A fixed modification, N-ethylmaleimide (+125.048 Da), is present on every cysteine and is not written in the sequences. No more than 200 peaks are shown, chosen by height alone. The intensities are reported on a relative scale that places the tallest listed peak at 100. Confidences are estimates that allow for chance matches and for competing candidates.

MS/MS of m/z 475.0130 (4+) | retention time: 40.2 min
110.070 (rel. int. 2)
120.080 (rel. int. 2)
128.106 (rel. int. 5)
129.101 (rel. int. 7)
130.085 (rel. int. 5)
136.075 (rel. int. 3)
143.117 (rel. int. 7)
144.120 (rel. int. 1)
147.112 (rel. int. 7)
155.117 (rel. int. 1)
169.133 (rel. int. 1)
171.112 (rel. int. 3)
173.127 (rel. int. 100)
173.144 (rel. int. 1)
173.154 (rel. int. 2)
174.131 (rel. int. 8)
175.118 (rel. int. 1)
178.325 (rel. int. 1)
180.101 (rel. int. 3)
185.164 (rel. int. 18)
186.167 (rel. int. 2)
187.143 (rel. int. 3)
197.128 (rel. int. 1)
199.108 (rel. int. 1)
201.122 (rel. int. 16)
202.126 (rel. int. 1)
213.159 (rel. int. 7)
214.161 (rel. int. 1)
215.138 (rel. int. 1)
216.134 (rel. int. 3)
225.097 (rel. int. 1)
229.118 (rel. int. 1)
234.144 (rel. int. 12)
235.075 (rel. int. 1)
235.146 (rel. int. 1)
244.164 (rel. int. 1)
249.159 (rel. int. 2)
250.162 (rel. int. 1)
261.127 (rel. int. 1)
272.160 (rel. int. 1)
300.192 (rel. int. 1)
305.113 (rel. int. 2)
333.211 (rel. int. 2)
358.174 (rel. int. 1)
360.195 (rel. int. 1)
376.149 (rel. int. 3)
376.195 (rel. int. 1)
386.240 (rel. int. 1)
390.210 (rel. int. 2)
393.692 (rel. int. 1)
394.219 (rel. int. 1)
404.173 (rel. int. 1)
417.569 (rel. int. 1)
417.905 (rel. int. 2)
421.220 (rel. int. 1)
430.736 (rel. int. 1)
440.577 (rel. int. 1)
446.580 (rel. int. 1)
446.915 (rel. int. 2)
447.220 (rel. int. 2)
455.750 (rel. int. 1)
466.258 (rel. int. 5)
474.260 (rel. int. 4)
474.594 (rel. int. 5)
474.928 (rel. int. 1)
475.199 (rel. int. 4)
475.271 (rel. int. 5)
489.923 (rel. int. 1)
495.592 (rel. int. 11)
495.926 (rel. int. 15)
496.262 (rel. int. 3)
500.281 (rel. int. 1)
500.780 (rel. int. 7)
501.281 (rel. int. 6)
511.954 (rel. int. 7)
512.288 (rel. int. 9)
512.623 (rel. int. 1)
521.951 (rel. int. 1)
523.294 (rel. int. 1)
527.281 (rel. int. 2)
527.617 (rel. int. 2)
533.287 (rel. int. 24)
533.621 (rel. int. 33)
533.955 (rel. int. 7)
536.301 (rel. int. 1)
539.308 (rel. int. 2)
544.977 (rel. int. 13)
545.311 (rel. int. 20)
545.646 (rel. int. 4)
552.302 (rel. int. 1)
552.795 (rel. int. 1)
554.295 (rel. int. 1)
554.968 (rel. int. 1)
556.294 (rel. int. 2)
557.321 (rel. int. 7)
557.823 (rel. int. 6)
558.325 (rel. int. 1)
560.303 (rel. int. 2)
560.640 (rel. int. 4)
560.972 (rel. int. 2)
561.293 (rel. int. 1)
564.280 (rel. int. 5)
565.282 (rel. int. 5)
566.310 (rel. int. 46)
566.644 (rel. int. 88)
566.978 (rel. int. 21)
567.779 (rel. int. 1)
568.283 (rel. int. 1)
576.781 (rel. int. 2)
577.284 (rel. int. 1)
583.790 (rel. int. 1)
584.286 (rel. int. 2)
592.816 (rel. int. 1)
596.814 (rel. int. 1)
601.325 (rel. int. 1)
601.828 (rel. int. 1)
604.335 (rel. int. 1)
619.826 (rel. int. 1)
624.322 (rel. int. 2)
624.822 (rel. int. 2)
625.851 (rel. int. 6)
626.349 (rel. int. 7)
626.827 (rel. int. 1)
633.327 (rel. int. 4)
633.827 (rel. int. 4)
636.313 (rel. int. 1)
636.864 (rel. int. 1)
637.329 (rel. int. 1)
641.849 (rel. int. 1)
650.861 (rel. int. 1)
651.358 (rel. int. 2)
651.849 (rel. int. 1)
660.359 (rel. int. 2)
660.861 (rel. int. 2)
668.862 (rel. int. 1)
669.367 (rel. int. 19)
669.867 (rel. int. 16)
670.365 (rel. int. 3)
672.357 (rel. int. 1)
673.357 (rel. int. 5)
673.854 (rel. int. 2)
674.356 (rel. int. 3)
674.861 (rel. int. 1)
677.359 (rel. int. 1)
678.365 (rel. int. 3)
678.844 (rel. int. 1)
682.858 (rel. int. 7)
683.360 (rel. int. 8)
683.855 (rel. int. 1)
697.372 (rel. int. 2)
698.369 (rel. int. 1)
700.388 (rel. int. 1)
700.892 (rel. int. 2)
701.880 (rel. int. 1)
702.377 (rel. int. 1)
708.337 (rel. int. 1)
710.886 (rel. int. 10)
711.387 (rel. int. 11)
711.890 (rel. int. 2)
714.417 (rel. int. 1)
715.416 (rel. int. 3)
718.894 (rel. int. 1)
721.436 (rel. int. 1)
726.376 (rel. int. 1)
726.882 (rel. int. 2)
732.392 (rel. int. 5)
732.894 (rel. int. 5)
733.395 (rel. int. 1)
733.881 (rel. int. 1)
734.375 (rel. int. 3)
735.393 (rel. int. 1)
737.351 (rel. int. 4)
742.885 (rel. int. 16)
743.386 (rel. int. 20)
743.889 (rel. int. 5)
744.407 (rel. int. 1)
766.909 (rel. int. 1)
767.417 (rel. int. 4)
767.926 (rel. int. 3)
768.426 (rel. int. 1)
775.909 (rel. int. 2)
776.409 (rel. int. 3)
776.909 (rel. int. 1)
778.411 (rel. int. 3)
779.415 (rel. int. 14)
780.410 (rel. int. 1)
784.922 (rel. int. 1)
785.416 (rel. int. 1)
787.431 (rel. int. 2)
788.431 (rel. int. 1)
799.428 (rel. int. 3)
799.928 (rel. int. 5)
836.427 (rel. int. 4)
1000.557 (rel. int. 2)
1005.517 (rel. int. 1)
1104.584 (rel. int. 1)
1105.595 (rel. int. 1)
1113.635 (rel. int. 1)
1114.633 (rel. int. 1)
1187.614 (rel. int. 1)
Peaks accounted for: 147.112 y1, 234.144 y2, 333.211 y3, 787.431 y8, 394.219 y8²⁺, 1000.557 y10, 500.780 y10²⁺, 1113.635 y11, 557.321 y11²⁺, 625.851 y12²⁺, 417.569 y12³⁺, 669.367 y13²⁺, 446.580 y13³⁺, 742.885 y14²⁺, 495.592 y14³⁺, 799.428 y15²⁺, 533.287 y15³⁺, 566.310 y16³⁺, 201.122 b2, 300.192 b3, 604.335 b11²⁺, 129.101 y1-H2O, 130.085 y1-NH3, 216.134 y2-H2O, 673.357 y7-NH3, 660.359 y13-H2O²⁺, 660.861 y13-NH3²⁺, 710.886 y14-CH4SO²⁺, 733.881 y14-H2O²⁺, 734.375 y14-NH3²⁺, 173.127 a2, 143.117 LG-CO internal, 171.112 LG internal, 185.164 IV-CO internal, 213.159 IV internal, 225.097 SH internal, 235.075 M(ox)S internal, 261.127 LM(ox) internal, 358.174 NGSV internal, 360.195 VLM(ox) internal, 554.295 PNGSVV internal, 110.070 imm(H), 144.120 LG-CO internal iso1, 174.131 a2 iso1, 186.167 IV-CO internal iso1, 202.126 b2 iso1, 214.161 IV internal iso1, 235.146 y2 iso1, 417.905 y12³⁺ iso1, 446.915 y13³⁺ iso1, 495.926 y14³⁺ iso1, 496.262 y14³⁺ iso2, 501.281 y10²⁺ iso1, 533.621 y15³⁺ iso1, 533.955 y15³⁺ iso2, 557.823 y11²⁺ iso1, 558.325 y11²⁺ iso2, 566.644 y16³⁺ iso1, 566.978 y16³⁺ iso2, 626.349 y12²⁺ iso1, 669.867 y13²⁺ iso1, 670.365 y13²⁺ iso2, 674.356 y7-NH3 iso1, 711.387 y14-CH4SO²⁺ iso1, 711.890 y14-CH4SO²⁺ iso2, 743.386 y14²⁺ iso1, 743.889 y14²⁺ iso2, 788.431 y8 iso1, 799.928 y15²⁺ iso1, 1114.633 y11 iso1
What it could be:
1) SIVLM(ox)SHLGRPNGSVVSK - confident
Formula: C81H141N25O25S | Explained intensity: 68% | Bonds covered: 12 of 17 | From protein: Phosphoglycerate kinase (FGENESH: predicted gene_8.31, A0A061BI85) | Location: 60-77

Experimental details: The study covers Yarrowia lipolytica and Rhodotorula toruloides. Conditions of this sample: strain: IFO0880; material: cells; method: label-free data-dependent acquisition, Orbitrap Fusion Lumos. Proteolytic enzyme: trypsin. Precursor fragmentation: HCD.